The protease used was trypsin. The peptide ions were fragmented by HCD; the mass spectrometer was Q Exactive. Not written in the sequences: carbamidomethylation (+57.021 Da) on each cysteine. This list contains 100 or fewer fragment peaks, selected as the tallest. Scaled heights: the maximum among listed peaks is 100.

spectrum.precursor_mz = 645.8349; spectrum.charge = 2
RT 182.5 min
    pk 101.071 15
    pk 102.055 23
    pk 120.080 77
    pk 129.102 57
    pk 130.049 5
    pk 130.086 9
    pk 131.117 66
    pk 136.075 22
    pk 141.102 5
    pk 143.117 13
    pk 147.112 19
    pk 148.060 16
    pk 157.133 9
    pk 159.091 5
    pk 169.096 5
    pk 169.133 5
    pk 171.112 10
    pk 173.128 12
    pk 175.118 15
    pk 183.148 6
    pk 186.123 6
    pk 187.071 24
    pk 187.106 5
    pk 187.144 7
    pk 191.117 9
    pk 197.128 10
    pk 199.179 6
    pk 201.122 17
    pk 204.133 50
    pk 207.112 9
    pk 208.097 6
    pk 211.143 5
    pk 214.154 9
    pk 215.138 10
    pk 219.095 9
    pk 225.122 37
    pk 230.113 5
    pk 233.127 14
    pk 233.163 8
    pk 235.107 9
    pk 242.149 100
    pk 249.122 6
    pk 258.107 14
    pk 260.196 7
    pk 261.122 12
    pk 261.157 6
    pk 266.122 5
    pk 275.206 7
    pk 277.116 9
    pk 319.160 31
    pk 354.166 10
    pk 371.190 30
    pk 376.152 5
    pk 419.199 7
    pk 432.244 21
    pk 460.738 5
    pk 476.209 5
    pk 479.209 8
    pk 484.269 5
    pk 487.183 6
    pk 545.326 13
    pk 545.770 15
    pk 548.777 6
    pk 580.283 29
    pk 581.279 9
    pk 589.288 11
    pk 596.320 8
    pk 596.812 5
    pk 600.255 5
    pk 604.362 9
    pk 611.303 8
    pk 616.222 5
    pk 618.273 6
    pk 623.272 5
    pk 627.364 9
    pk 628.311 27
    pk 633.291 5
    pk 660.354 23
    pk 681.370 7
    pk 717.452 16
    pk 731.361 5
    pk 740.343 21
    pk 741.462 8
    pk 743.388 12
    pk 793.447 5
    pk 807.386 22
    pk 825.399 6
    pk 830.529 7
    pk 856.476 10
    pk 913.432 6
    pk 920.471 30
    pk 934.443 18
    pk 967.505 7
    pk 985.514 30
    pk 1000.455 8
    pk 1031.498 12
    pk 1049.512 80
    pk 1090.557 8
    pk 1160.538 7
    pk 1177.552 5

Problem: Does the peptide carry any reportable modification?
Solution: Yes, modified as follows: oxidation on M5.

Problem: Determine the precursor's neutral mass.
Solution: 1289.655 Da, which is the difference m/z − 1.00728 multiplied by 2.

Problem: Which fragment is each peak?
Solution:
* 147.112 = y(1)
* 204.133 = y(2)
* 319.160 = y(3)
* 432.244 = y(4)
* 545.326 = y(5)
* 660.354 = y(6)
* 807.386 = y(7)
* 920.471 = y(8)
* 460.738 = y(8) 2+
* 1049.512 = y(9)
* 589.288 = y(10) 2+
* 242.149 = b(2)
* 371.190 = b(3)
* 484.269 = b(4)
* 129.102 = y(1)-H2O
* 130.086 = y(1)-NH3
* 186.123 = y(2)-H2O
* 187.106 = y(2)-NH3
* 743.388 = y(7)-CH4SO
* 856.476 = y(8)-CH4SO
* 985.514 = y(9)-CH4SO
* 1031.498 = y(9)-H2O
* 1160.538 = y(10)-NH3
* 580.283 = y(10)-H2O 2+
* 225.122 = b(2)-NH3
* 354.166 = b(3)-NH3
* 214.154 = a(2)
* 376.152 = int. LM[Oxidation]D
* 101.071 = imm. Q
* 102.055 = imm. E

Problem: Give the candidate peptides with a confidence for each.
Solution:
1. LQELM[Oxidation]DLLDGK (firm)

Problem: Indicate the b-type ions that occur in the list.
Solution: b2, b3 and b4.

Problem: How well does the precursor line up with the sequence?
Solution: Theory gives m/z 645.8341; the error is then +1.2 ppm.